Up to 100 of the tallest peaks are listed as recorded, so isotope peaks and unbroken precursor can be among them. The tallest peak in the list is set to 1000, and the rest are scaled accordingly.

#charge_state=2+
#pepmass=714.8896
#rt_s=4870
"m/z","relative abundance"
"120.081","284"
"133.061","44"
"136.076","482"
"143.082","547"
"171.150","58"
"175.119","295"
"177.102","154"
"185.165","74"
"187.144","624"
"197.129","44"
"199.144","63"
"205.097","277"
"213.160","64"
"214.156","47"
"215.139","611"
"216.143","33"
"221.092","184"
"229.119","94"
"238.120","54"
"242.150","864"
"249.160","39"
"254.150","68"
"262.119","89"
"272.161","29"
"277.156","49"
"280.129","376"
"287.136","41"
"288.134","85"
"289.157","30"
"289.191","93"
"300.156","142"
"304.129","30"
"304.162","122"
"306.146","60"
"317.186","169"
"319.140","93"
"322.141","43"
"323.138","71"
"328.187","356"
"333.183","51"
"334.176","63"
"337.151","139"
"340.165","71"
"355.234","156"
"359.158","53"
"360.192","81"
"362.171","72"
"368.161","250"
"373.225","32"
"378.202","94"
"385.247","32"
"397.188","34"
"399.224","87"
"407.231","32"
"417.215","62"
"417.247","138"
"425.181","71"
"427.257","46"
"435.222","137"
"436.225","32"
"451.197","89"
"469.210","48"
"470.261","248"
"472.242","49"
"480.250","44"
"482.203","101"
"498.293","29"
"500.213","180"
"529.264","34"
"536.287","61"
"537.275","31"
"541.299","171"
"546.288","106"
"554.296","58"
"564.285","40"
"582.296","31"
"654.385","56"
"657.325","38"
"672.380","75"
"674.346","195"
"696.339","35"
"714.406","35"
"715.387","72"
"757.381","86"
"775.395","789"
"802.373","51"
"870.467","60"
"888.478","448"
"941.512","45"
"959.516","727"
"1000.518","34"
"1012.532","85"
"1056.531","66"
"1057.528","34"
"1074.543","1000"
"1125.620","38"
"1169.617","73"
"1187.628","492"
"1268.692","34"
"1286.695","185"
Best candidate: [Carbamyl]-VVLDAITQELER
Confidence: firm
Modifications: carbamylation on the N-terminus; Calculated monoisotopic mass: 1427.7620 Da; Error: +1.8 ppm; Share of listed intensity explained: 64%; Bonds covered: 11 of 11; Protein's organism: Homo sapiens
Marked peaks:
y_1 175.119
y_2 304.162
y_3 417.247
y_4 546.288
y_5 674.346
y_6 775.395
y_7 888.478
y_8 959.516
y_9 1074.543
y_10 1187.628
y_11 1286.695
b_1 143.082
b_2 242.150
b_3 355.234
b_4 470.261
b_5 541.299
b_6 654.385
b_9 1012.532
b_10 1125.620
y_2-NH3 287.136
y_4-NH3 529.264
y_5-NH3 657.325
y_6-H2O 757.381
y_7-H2O 870.467
y_8-H2O 941.512
y_9-H2O 1056.531
y_10-H2O 1169.617
y_11-H2O 1268.692
a_2 214.156
internal VL-CO 185.165
internal IT-CO 187.144
internal IT-H2O 197.129
internal VL 213.160
internal IT 215.139
internal LD 229.119
internal LDA 300.156
internal VLD 328.187
internal TQE 359.158
internal VLDA 399.224
internal ITQE 472.242
internal IT M+1 216.143
y_9-H2O M+1 1057.528

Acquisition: The sample material stems from Homo sapiens. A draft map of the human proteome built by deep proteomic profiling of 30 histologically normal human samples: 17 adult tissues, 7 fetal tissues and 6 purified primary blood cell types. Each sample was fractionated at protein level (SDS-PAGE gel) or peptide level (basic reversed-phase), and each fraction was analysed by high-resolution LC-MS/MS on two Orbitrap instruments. Sample details: clinical group: histologically normal; time: adult; material: CD4+ T cells; extract: basic reversed-phase peptide fractionation; method: basic reversed-phase fractionation, LTQ Orbitrap Elite; fraction: 11. The protein sample was treated with trypsin for digestion. Fragmented by HCD.